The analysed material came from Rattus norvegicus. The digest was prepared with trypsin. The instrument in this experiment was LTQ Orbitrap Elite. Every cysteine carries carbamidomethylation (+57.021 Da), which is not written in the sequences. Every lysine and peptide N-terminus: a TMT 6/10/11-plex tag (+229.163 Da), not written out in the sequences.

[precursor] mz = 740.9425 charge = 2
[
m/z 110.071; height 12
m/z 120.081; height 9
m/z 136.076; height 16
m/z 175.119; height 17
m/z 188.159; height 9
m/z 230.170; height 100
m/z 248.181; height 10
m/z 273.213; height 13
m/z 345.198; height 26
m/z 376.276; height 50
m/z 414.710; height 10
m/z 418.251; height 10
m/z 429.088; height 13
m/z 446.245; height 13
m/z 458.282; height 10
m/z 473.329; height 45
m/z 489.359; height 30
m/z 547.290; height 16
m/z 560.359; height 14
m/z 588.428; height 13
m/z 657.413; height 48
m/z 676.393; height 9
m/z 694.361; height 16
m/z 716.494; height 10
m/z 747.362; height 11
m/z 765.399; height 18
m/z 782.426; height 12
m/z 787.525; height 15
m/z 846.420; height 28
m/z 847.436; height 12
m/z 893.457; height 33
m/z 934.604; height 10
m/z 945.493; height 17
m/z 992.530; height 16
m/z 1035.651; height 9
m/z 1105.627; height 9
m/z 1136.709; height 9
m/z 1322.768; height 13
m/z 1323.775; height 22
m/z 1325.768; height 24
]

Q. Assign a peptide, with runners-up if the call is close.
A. DTTFAQVLK, probability 99%

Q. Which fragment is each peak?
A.
imm. F	120.081
tag ion	230.170
b(1)	345.198
y(1)	376.276
a(2)	418.251
b(2)	446.245
y(2)	489.359
b(3)	547.290
y(3)	588.428
b(4)	694.361
y(4)	716.494
b(5)	765.399
y(5)	787.525
b(6)	893.457
y(6)	934.604
b(7)	992.530
y(7)	1035.651

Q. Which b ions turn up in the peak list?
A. b1, b2, b3, b4, b5, b6 and b7.

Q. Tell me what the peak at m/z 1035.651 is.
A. The ion y(7) accounts for m/z 1035.651: the last 7 residues (TFAQVLK), charge 1+.